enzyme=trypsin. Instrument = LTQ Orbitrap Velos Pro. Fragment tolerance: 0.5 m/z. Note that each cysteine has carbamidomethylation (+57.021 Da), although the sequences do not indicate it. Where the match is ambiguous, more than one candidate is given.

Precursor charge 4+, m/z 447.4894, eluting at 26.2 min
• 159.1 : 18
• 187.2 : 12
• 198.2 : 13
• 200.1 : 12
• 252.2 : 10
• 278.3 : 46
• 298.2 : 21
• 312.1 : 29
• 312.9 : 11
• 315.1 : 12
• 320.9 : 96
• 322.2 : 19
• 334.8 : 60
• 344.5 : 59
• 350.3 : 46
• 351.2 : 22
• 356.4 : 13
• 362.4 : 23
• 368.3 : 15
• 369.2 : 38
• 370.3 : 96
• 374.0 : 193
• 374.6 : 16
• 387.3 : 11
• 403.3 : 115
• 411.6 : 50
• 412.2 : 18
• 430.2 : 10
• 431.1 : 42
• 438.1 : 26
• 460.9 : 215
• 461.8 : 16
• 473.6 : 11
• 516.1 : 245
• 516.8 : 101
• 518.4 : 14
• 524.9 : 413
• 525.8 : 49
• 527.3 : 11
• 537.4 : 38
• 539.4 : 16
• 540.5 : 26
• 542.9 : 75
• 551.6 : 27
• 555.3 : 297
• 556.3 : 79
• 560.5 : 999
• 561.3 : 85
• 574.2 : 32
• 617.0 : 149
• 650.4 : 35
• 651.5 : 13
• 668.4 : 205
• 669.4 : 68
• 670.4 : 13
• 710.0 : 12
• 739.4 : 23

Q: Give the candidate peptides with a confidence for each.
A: PATVWIAQDGSHHLVR - 0.99

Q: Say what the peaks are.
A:
403.3: y7++
460.9: y8++
524.9: y9++
560.5: y10++
374.0: y10+++
617.0: y11++
555.3: b5
668.4: b6
739.4: b7
537.4: b5-H2O
650.4: b6-H2O
370.3: y3-NH3 or b7++
516.1: y9-H2O++ or y9-NH3++
556.3: b5 isotope
651.5: b6-H2O isotope
669.4: b6 isotope

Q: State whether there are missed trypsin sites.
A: No missed cleavages.

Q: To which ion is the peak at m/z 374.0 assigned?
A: m/z 374.0 = y10+++; the last 10 residues (AQDGSHHLVR), charge 3+.

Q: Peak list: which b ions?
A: b5, b6 and b7.